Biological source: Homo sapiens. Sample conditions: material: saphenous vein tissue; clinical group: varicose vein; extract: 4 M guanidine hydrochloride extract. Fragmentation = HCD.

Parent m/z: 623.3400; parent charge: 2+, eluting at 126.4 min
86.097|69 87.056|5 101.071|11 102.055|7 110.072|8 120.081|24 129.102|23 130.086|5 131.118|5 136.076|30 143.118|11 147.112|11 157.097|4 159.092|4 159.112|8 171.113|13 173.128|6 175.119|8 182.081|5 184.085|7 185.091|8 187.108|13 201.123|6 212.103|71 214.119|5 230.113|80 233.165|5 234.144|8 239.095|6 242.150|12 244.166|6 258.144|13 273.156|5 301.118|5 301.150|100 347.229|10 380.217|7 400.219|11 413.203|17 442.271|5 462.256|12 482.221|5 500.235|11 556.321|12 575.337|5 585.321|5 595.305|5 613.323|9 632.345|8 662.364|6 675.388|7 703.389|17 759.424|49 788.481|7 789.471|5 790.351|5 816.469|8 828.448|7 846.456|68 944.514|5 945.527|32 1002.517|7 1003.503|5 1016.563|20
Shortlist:
1. (carb)-SVAVSPSLDLSK	secure, 99%
Mods: carbamylation on the N-terminus
Chemical formula: C53H92N14O20
Matched intensity: 72%
Bonds covered: 9 of 11
Protein: Filamin-A (FLNA, P21333)
Position in protein: 962-973
Organism: Homo sapiens
Neutral mass: 1244.665 Da
Order taken from the database: S1-V2, P6-S7
Assignments:
147.112 → y1
234.144 → y2
347.229 → y3
462.256 → y4
575.337 → y5
759.424 → y7
380.217 → y7^2
846.456 → y8
945.527 → y9
1016.563 → y10
230.113 → b2
301.150 → b3
400.219 → b4
129.102 → y1-18
130.086 → y1-17
828.448 → y8-18
212.103 → b2-18
273.156 → a3
143.118 → int. VA-28
157.097 → int. SP-28
159.112 → int. VS-28
171.113 → int. VA
173.128 → int. SL-28
185.091 → int. SP
187.108 → int. VS
201.123 → int. SL
258.144 → int. AVS
413.203 → int. PSLD
613.323 → int. PSLDLS
86.097 → L/I immonium